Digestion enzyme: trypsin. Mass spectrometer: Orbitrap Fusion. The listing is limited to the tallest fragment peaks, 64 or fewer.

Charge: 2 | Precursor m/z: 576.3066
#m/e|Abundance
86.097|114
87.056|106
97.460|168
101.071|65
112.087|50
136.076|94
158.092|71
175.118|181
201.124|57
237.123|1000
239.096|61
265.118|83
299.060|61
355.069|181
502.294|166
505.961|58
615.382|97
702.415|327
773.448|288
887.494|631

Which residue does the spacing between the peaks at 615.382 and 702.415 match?
Gap of 87.033 observed, consistent with residue mass 87.032 for serine (S).

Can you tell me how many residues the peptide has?
Number of residues: 10.

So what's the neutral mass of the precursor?
Mass (neutral) 1150.599 Da, computed as (m/z − 1.00728) × 2.

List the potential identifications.
1. TYNASIVLDR - 99%

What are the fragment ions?
m/z 86.097: Imm-L/I
m/z 87.056: Imm-N
m/z 112.087: Imm-R-17
m/z 136.076: Imm-Y
m/z 158.092: y1-17
m/z 175.118: y1
m/z 201.124: int SI
m/z 237.123: a2
m/z 265.118: b2
m/z 502.294: y4
m/z 615.382: y5
m/z 702.415: y6
m/z 773.448: y7
m/z 887.494: y8